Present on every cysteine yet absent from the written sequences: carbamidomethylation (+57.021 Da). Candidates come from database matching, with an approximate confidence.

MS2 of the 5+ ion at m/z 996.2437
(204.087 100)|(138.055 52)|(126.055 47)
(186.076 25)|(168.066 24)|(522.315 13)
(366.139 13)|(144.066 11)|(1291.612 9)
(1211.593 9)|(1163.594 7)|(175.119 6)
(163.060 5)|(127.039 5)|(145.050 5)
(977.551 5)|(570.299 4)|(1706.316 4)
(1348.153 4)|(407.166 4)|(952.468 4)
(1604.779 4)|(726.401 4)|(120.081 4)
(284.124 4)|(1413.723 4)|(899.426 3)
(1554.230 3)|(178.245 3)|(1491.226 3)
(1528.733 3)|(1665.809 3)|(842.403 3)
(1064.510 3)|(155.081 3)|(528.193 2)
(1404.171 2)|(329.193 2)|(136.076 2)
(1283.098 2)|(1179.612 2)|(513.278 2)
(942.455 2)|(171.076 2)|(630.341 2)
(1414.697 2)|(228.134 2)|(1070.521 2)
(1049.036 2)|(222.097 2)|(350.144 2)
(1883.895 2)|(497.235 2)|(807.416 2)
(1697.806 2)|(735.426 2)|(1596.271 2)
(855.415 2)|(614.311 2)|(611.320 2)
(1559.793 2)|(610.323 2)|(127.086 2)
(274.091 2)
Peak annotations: y1 (175.119), y4 (522.315), y6 (735.426), y8 (977.551), y10 (1179.612), y12 (1413.723), y13 (1528.733), y14 (1665.809), y16 (1883.895), y16++ (942.455), y21++ (1211.593), y22++ (1291.612), y23++ (1348.153), y26++ (1491.226), b2 (228.134), y22-NH3++ (1283.098), b5-NH3 (497.235), b6-NH3 (610.323), HexNAc fragment (138.055), HexNAc fragment (144.066), HexNAc-2H2O (168.066), HexNAc-H2O (186.076), HexNAc (204.087), HexHexNAc (366.139), Hex2HexNAc (528.193), Y0++ (1604.779), Y1++ (1706.316), imm(F) (120.081)
Candidates, best first:
  INGTQICPNDLVAFHDFSSDLENVPHLR plus an N-glycan near 1769 Da; its composition is open (confidence 0.90)
Measured neutral mass: 4976.182 Da

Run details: The sample derives from Homo sapiens. Spatial proteomics of human lumbar intervertebral discs from a young and an aged cadaver, sampling 11 locations (outer and inner annulus fibrosus, nucleus pulposus and transition zone) across three disc levels to build a reference proteome and describe age-related changes. The sample: material: intervertebral disc; extract: 4M guanidine hydrochloride extract, tryptic peptides; fraction: high pH reversed-phase fraction 2. Digestion protease: trypsin. Tandem mass spectra were obtained on Orbitrap Fusion Lumos by means of HCD fragmentation.